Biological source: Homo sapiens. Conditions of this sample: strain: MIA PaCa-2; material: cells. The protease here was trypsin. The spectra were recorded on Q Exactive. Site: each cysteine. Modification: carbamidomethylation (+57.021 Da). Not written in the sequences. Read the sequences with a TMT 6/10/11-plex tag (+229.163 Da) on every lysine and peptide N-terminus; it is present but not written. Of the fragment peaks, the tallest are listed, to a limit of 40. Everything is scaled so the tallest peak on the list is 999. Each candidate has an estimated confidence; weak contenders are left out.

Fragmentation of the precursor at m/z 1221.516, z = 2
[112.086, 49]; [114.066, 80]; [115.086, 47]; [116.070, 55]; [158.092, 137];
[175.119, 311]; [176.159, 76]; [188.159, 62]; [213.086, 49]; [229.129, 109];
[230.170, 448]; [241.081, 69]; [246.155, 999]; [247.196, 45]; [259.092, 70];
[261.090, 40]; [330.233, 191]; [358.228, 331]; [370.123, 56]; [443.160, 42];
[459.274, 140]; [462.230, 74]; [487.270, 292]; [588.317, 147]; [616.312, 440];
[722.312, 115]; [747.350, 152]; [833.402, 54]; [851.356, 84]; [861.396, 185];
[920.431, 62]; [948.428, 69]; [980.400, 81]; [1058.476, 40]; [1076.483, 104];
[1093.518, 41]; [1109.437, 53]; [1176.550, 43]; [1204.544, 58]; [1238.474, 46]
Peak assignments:
ion	m/z
imm(R-NH3)	112.086
y1-NH3	158.092
y1	175.119
y2-NH3	229.129
tag ion	230.170
internal EE-H2O	241.081
y2	246.155
internal EE	259.092
internal EM	261.090
a1	330.233
b1	358.228
a2	459.274
y4	462.230
b2	487.270
a3	588.317
b3	616.312
y6	722.312
b4	747.350
a5	833.402
y7	851.356
b5	861.396
a6	920.431
b6	948.428
y8	980.400
b7-H2O	1058.476
b7	1076.483
y9	1109.437
a8	1176.550
b8	1204.544
y10	1238.474
Leading candidate: QEEMNSQQEEEEMETDAR, probability 99%
Modified residues: only the fixed ones
Calculated monoisotopic mass: 2441.0162 Da
Taxon: Homo sapiens
Order not fixed by the main ion series: M13-E14, T15-D16